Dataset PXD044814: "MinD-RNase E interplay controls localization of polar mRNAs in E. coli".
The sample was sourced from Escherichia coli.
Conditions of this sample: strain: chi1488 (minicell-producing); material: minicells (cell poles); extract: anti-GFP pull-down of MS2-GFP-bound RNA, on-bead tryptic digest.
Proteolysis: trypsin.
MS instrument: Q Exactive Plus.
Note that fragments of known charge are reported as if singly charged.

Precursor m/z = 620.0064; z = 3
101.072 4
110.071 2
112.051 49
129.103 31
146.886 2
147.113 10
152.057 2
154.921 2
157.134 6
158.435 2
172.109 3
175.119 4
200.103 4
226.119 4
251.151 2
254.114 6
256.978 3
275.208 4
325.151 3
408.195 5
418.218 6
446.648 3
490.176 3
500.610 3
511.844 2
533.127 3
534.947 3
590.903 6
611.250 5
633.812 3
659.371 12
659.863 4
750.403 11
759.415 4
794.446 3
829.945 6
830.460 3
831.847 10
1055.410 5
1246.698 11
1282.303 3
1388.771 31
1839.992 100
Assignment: QAAAQAAAGDSLDKATLKK
Assignment confidence: 0.90
Formula: C78H136N24O28
Intensity explained: 34%
Bond coverage: 7 of 18
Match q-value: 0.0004
Protein: Signal peptidase I (lepB, P00803)
Fragment assignments:
101.072 4 a1
110.071 2 unassigned
112.051 49 unassigned
129.103 31 y1-H2O
146.886 2 unassigned
147.113 10 y1
152.057 2 unassigned
154.921 2 unassigned
157.134 6 unassigned
158.435 2 unassigned
172.109 3 a2
175.119 4 unassigned
200.103 4 b2
226.119 4 unassigned
251.151 2 unassigned
254.114 6 b3-NH3
256.978 3 unassigned
275.208 4 y2
325.151 3 b4-NH3
408.195 5 unassigned
418.218 6 unassigned
446.648 3 unassigned
490.176 3 unassigned
500.610 3 unassigned
511.844 2 unassigned
533.127 3 unassigned
534.947 3 unassigned
590.903 6 unassigned
611.250 5 unassigned
633.812 3 unassigned
659.371 12 y13++
659.863 4 unassigned
750.403 11 y15-NH3++
759.415 4 unassigned
794.446 3 y16++
829.945 6 unassigned
830.460 3 unassigned
831.847 10 unassigned
1055.410 5 unassigned
1246.698 11 y12
1282.303 3 unassigned
1388.771 31 y14
1839.992 100 unassigned